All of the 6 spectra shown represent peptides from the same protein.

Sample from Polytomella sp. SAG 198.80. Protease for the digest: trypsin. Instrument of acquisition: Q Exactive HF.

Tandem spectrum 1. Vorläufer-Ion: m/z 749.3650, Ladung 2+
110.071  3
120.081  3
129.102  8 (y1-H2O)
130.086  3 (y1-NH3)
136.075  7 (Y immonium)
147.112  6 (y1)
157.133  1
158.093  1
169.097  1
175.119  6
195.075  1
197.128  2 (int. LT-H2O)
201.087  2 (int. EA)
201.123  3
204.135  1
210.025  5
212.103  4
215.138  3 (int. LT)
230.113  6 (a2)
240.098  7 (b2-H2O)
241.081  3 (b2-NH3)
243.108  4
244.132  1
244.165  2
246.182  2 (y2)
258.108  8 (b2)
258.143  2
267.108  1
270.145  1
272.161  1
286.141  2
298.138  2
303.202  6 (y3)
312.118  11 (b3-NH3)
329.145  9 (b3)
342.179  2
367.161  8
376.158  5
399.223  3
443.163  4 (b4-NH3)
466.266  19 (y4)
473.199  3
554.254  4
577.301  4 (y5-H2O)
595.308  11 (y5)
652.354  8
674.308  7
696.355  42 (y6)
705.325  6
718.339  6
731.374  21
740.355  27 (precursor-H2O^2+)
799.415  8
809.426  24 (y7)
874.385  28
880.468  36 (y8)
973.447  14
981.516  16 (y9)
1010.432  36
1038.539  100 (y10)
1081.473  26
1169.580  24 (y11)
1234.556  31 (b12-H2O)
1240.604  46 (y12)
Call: QEAMGTALTEYGVK (0.99)

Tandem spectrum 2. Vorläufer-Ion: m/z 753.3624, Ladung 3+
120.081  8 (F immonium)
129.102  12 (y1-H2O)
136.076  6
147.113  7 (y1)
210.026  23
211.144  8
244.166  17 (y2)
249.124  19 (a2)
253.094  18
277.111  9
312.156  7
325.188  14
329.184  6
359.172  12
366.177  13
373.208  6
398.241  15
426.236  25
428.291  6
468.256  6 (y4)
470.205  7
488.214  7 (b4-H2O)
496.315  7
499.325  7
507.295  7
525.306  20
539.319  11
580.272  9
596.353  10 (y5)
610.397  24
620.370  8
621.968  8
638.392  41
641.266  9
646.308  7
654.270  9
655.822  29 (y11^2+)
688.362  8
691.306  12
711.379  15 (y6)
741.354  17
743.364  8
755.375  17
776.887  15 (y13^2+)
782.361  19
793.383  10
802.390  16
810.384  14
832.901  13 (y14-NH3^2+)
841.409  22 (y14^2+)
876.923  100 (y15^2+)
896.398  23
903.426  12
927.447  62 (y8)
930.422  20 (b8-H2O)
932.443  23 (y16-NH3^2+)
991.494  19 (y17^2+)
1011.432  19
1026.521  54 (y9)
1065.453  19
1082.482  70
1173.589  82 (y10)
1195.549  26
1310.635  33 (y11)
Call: EFTQAEIEHFVSEDKSHPK (0.99)

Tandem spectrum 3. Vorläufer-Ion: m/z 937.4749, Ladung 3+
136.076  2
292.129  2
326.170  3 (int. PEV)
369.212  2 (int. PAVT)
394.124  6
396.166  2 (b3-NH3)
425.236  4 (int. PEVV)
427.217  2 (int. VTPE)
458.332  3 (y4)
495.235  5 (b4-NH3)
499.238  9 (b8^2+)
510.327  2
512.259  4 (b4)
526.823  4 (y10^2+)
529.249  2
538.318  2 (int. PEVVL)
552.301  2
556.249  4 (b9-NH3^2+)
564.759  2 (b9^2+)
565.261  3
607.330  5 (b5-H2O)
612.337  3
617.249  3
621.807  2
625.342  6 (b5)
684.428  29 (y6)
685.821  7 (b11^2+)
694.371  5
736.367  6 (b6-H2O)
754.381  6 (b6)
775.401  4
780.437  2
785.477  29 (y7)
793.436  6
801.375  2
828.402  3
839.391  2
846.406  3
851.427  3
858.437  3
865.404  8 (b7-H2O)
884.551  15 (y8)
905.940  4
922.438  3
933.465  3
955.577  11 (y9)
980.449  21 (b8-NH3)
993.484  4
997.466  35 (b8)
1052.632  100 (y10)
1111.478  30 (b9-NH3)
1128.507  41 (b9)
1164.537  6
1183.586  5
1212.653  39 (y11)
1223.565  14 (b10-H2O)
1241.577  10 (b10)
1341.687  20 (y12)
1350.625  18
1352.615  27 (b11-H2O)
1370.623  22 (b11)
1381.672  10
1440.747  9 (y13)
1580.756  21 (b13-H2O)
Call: QHFVLEENMLEVEC(cam)PAVTPEVVLK (0.99)

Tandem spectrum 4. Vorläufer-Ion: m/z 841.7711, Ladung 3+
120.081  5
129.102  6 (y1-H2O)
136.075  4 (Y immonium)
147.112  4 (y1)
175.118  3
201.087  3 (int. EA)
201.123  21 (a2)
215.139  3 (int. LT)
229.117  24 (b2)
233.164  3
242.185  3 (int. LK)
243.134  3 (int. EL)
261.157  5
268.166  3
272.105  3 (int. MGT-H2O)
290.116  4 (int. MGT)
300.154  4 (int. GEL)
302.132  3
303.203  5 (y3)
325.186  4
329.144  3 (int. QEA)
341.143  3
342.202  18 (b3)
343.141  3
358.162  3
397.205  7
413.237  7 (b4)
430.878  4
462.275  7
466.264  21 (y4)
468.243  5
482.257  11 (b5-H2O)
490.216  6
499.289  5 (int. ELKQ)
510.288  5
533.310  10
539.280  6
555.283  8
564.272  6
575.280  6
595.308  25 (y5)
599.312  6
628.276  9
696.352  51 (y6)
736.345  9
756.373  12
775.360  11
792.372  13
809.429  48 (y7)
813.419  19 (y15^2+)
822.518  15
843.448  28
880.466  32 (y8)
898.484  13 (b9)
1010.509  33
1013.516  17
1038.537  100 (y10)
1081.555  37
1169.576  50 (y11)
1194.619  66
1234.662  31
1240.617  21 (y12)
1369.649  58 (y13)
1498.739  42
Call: DLLASVGELKQEAMGTALTEYGVK (0.98)

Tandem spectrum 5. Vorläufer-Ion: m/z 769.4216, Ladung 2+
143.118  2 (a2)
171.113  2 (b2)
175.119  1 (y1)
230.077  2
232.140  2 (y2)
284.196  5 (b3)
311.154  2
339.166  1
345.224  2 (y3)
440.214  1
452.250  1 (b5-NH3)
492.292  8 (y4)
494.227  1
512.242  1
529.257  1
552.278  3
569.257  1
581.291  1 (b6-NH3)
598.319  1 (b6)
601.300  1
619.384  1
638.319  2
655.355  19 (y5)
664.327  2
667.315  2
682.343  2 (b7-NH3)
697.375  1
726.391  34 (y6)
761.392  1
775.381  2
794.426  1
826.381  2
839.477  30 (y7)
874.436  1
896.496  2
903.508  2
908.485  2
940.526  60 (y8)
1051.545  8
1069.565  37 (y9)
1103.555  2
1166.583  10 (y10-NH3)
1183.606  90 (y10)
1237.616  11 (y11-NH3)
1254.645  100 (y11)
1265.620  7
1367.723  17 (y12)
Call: GIIANETLAYFIGR (0.99)

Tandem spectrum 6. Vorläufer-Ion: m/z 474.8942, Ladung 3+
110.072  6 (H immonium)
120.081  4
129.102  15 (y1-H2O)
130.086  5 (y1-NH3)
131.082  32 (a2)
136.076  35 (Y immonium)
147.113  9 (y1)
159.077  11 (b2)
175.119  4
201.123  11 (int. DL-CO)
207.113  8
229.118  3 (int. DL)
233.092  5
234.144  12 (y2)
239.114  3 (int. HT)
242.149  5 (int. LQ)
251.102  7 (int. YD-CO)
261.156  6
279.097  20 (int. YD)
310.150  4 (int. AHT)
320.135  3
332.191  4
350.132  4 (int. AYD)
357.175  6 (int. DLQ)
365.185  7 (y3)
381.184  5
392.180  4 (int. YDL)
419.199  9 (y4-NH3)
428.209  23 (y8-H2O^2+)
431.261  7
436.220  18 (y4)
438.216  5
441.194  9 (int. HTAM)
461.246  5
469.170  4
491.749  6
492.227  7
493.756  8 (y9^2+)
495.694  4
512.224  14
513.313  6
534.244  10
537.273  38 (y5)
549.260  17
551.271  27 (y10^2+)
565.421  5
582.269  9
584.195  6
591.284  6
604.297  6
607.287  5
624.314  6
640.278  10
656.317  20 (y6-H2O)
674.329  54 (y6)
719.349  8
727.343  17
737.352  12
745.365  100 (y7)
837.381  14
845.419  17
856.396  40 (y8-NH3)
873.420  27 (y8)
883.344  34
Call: SAYDLQAHTAMSK (0.99)

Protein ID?
glycine--tRNA ligase (PPAR00522_LOCUS5943, A0A7S0YAM2, Polytomella parva).

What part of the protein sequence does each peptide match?
QHFVLEENMLEVECPAVTPEVVLK (123-146), DLLASVGELKQEAMGTALTEYGVK (199-222), QEAMGTALTEYGVK (209-222), EFTQAEIEHFVSEDKSHPK (303-321), GIIANETLAYFIGR (357-370), SAYDLQAHTAMSK (423-435).

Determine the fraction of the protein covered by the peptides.
Residues covered: 94; residues in the protein: 505; coverage: 19%.